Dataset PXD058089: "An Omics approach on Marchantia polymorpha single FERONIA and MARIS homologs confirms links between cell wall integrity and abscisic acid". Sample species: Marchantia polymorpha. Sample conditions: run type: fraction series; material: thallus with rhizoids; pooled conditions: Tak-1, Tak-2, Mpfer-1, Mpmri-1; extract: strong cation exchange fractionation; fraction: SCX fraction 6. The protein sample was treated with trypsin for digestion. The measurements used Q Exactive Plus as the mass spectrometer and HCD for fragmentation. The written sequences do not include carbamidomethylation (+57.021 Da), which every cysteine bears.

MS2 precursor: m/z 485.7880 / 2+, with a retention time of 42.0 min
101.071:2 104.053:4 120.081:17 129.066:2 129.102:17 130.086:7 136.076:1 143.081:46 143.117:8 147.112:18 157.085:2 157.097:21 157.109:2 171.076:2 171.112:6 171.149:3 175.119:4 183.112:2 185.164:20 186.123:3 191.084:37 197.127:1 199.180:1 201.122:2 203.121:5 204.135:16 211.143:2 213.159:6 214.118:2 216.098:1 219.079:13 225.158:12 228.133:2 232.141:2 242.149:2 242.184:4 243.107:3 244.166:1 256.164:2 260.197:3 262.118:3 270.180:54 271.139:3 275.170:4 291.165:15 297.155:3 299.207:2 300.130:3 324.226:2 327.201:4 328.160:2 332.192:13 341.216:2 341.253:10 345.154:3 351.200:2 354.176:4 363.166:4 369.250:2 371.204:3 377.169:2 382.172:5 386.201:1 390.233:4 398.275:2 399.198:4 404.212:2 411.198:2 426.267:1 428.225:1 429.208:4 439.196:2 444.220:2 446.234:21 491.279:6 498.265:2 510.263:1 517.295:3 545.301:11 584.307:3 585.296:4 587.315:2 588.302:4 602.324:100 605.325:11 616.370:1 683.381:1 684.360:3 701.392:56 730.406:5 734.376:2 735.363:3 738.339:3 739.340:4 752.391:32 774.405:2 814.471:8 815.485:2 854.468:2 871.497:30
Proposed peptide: VGLVGVNGAGK (prob. 0.99)
PTMs: none
Molecular formula: C42H75N13O13
Calculated mass: 969.5607 Da
Mass error: +0.7 ppm
Explained intensity: 60%
Measured neutral mass: 969.561 Da
Peak identities:
602.324,y7
701.392,y8
270.180,b3
871.497,y10
157.097,b2
446.234,y5
185.164,int(LV-28)
147.112,y1
129.102,a2
204.135,y2
332.192,y4
545.301,y6
341.253,a4
143.117,int(GL-28)
814.471,y9
130.086,y1-17
213.159,int(LV)
171.112,int(GL)
585.296,y7-17
242.184,a3
275.170,y3
429.208,y5-17
327.201,int(GLVG)
684.360,y8-17
300.130,int(NGAG)
186.123,y2-18
243.107,int(NGA)
271.139,int(GVN)
398.275,a5
101.071,int(GA-28)
369.250,b4
214.118,int(VN)
351.200,y8^2+
328.160,int(GVNG)
256.164,int(VGV)
854.468,y10-17
129.066,int(GA)
426.267,b5